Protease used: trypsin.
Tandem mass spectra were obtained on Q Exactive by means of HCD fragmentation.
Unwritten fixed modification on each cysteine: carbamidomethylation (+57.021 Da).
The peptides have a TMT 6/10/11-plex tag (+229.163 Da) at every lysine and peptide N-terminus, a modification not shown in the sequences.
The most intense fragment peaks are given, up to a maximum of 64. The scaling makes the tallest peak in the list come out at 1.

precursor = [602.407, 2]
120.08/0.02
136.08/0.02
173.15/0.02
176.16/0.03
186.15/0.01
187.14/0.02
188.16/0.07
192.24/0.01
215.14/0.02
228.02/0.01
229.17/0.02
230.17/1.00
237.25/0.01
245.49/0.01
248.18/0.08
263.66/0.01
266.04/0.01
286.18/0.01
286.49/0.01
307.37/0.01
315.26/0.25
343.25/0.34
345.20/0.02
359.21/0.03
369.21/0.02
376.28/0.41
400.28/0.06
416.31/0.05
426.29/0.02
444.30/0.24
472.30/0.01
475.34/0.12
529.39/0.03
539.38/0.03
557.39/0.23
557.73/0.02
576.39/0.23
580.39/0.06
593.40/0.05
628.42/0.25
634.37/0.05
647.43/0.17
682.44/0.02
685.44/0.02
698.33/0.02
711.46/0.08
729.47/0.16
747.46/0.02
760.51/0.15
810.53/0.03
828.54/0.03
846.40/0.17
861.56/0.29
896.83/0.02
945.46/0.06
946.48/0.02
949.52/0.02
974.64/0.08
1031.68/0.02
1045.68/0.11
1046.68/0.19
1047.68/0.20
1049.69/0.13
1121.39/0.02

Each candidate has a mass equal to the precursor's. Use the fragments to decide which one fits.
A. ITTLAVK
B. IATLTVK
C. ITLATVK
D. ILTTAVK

Chosen: C (ITLATVK).

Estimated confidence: high
Peak identities:
ion	m/z
whole tag	230.17
y1	376.28
b1	343.25
y6	861.56
a1	315.26
b4	628.42
b2	444.30
y3	576.39
b3	557.39
y4	647.43
b5	729.47
y5	760.51
y2	475.34
b5-H2O	711.46
precursor-H2O 2+	593.40
a2	416.31
b6	828.54
b6-H2O	810.53
a3	529.39
b3-H2O	539.38
b2-H2O	426.29
int(TL-CO)	187.14
int(TL)	215.14
int(TLA)	286.18